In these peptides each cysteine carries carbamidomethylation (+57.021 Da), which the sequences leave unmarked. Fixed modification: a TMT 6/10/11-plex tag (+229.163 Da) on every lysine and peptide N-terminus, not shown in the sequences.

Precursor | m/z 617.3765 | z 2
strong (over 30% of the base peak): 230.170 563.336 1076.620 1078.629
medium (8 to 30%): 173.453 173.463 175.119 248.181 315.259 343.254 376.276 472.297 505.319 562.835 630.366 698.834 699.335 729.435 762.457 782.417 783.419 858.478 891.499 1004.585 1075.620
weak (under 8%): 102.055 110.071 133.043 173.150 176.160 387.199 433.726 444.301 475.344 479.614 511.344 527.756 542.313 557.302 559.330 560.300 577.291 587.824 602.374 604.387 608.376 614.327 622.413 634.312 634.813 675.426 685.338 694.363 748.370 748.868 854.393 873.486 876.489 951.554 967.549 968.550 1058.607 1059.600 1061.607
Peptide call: LESAVEK - high
Mods: only the fixed ones
Chemical formula: C49[13C]8H98N10[15N]2O17
Monoisotopic mass: 1232.7382 Da
Backbone bonds with an ion: 6 of 6
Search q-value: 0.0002
Protein: Fibrous sheath-interacting protein 2 (FSIP2, Q5CZC0)
Residues: 766-772
Species: Homo sapiens
Order taken from the database: none
Fragment matches: [(230.170, "tag ion"), (343.254, "b1"), (376.276, "y1"), (891.499, "y6"), (762.457, "y5"), (315.259, "a1"), (472.297, "b2"), (505.319, "y2"), (858.478, "b6"), (630.366, "b4"), (729.435, "b5"), (675.426, "y4"), (604.387, "y3"), (559.330, "b3"), (608.376, "parent-18^2+"), (602.374, "a4"), (444.301, "a2"), (102.055, "immonium E"), (873.486, "y6-18")]

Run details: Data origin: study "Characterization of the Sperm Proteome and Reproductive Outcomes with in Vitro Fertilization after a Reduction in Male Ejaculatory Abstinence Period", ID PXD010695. Organism: Homo sapiens. Sample details: material: sperm from semen; clinical group: normal. The peptides come from proteins digested with trypsin. MS/MS on Orbitrap Fusion, fragmentation by HCD.